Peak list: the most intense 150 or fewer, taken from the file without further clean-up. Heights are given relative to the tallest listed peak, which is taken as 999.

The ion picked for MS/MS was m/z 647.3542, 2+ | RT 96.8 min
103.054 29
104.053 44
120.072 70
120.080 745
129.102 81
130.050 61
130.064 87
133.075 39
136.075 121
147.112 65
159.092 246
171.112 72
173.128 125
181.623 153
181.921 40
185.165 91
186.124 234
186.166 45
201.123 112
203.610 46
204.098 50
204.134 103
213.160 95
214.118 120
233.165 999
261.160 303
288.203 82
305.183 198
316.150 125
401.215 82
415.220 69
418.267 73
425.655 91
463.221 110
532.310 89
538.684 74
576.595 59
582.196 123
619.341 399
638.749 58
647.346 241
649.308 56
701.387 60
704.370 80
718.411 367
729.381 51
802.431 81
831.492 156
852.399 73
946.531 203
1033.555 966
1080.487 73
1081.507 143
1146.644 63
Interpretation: FLSDLVSNITGK - 0.99
Modified residues: none; Formula: C58H96N14O19; Calculated mass: 1292.6976 Da; Explained intensity: 69%; Residues the ladder does not order: none
Fragment matches: 147.112 -> y1 +K | 204.134 -> y2 +G | 305.183 -> y3 +T | 418.267 -> y4 +I | 532.310 -> y5 +N | 619.341 -> y6 +S | 718.411 -> y7 +V | 831.492 -> y8 +L | 946.531 -> y9 +D | 1033.555 -> y10 +S | 1146.644 -> y11 +L | 261.160 -> b2 +FL | 463.221 -> b4 +SD | 129.102 -> y1-H2O | 186.124 -> y2-H2O | 701.387 -> y7-NH3 | 233.165 -> a2 | 173.128 -> internal LS-CO | 185.165 -> internal LV-CO | 201.123 -> internal LS | 213.160 -> internal LV | 316.150 -> internal LSD | 415.220 -> internal SDLV | 120.080 -> imm F

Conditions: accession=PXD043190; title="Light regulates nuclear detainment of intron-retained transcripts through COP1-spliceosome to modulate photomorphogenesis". The sample was prepared from Arabidopsis thaliana. Conditions of this sample: genotype: DCS2 overexpression (YFP tag); treatment: immunoprecipitation bait DCS2 (YFP tag). The peptides come from proteins digested with trypsin. Recorded with HCD fragmentation (instrument: Orbitrap Fusion).